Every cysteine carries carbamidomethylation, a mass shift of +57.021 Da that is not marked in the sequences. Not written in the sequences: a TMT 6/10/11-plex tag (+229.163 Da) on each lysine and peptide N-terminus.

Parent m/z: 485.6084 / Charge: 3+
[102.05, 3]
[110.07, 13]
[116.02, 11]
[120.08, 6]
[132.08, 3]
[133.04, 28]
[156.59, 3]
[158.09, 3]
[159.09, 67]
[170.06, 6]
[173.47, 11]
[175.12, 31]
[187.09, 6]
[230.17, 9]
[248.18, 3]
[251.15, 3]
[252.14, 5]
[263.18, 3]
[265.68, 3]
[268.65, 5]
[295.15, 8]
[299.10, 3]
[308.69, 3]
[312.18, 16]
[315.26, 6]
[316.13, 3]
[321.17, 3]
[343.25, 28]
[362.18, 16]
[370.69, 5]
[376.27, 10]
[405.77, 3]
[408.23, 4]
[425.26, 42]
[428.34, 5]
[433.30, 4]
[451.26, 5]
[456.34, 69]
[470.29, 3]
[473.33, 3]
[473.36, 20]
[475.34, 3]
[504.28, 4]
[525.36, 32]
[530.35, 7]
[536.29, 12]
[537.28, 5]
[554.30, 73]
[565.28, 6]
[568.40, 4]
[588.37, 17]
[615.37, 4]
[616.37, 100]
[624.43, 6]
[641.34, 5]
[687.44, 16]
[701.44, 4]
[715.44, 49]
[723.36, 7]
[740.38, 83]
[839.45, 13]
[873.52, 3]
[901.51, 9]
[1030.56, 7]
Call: LLCVWEIHR
Estimated probability: 0.99
Mods: only the fixed ones; Theoretical neutral mass: 1453.8067 Da; Matched intensity: 80%; Cleavages seen: 8 of 8; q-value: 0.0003; Order not shown by the fragments: none
Identified fragments: 102.05 -> imm(E) | 110.07 -> imm(H) | 133.04 -> imm(C(cam)) | 156.59 -> y2^2+ | 158.09 -> y1-NH3 | 159.09 -> imm(W) | 175.12 -> y1 | 230.17 -> whole tag | 251.15 -> int(IH) | 268.65 -> y4-H2O^2+ | 295.15 -> y2-NH3 | 312.18 -> y2 | 315.26 -> a1 | 316.13 -> int(WE) | 343.25 -> b1 | 362.18 -> y5-NH3^2+ | 370.69 -> y5^2+ | 408.23 -> y3-NH3 | 425.26 -> y3 | 428.34 -> a2 | 456.34 -> b2 | 536.29 -> y4-H2O | 537.28 -> y4-NH3 | 554.30 -> y4 | 588.37 -> a3 | 616.37 -> b3 | 687.44 -> a4 | 715.44 -> b4 | 723.36 -> y5-NH3 | 740.38 -> y5 | 839.45 -> y6 | 873.52 -> a5 | 901.51 -> b5 | 1030.56 -> b6

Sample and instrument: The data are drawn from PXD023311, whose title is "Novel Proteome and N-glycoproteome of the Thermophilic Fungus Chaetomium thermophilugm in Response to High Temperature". The sample analysed here came from Thermochaetoides thermophila. Experimental condition: strain: CGMCC 3.17990; material: mycelium; medium: CCM medium; time: 3 days growth; temperature: 30, 50 and 55 °C mixed in one TMT set; fraction: 8. Proteins were digested with trypsin. Recorded with HCD fragmentation (instrument: Q Exactive Plus).